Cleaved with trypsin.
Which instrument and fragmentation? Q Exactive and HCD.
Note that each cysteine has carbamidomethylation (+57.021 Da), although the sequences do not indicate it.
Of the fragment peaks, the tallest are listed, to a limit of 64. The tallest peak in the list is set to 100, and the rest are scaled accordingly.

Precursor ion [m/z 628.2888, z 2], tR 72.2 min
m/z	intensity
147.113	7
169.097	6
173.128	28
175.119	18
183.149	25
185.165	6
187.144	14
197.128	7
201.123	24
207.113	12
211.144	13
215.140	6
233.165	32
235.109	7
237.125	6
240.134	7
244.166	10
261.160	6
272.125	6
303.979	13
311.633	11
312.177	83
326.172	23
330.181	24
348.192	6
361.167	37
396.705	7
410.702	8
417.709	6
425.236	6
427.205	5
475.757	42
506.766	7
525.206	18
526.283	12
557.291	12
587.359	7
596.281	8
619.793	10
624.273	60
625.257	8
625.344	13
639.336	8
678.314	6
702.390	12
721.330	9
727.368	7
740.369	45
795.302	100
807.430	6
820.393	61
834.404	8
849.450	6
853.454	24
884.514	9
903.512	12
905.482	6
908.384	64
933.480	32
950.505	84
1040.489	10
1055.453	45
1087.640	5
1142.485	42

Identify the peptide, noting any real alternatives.
ISFMGNYMHR
P(correct): 99%

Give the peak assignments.
ion	m/z
a2	173.128
y1	175.119
b2	201.123
y2	312.177
b3-H2O	330.181
b3	348.192
y7	908.384
y8	1055.453
y9	1142.485

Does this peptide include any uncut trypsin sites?
Missed cleavages: none.

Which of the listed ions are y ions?
y1, y2, y7, y8 and y9.